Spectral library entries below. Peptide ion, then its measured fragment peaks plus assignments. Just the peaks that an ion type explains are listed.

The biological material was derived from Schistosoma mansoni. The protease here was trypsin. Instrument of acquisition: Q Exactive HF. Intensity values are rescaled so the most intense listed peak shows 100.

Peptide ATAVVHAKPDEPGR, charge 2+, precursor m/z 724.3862
175.118 21 y1
226.118 25 b3-H2O
329.194 48 y3
343.197 31 b4
458.236 25 y4
579.324 35 b6
670.317 49 y6
798.412 34 y7
869.452 60 y8
1006.510 100 y9
1105.582 33 y10
Est. probability: 99%

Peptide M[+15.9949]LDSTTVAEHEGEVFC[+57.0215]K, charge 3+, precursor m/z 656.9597
147.112 14 y1
197.128 16 b2-CH4SO
233.131 100 a2
261.126 20 b2
267.108 11 int. EH
289.132 6 y2-H2O
307.142 50 y2
308.105 9 int. FC[+57.0215]
312.155 10 b3-CH4SO
376.153 9 b3
453.174 6 int. EHEG
454.211 35 y3
553.281 22 y4
739.344 53 y6
850.376 5 y7-H2O
868.384 36 y7
1005.445 61 y8
1134.480 19 y9
1205.524 89 y10
1405.636 8 y12
Est. probability: 99%

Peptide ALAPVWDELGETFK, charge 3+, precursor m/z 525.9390
120.081 21 immonium F
129.102 28 y1-H2O
130.086 7 y1-NH3
147.113 26 y1
157.133 84 a2
159.091 59 immonium W
169.097 23 int. AP
169.133 48 int. PV-CO
185.128 52 b2
187.071 9 int. GE
197.128 29 int. PV
256.166 11 b3
268.165 13 int. APV
288.119 11 int. GET
294.180 11 y2
395.229 26 y3
431.156 6 int. WDE
452.288 6 b5
498.234 12 int. PVWD
581.292 100 y5
694.377 35 y6
823.416 11 y7
938.444 14 y8
1124.522 12 y9
Est. probability: 99%

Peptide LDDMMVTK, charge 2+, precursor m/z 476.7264
72.081 9 immonium V
74.061 3 immonium T
84.081 6 immonium K-NH3
86.097 100 immonium L/I
104.053 5 immonium M
129.102 12 y1-H2O
130.086 4 y1-NH3
147.113 6 y1
201.123 10 a2
229.118 6 b2
230.150 2 y2-H2O
247.074 5 int. DM
248.160 12 y2
344.144 3 b3
347.228 7 y3
362.101 11 int. DDM
378.115 6 int. DMM
493.141 5 int. DDMM
609.309 5 y5
724.336 16 y6
839.362 14 y7
Est. probability: 99%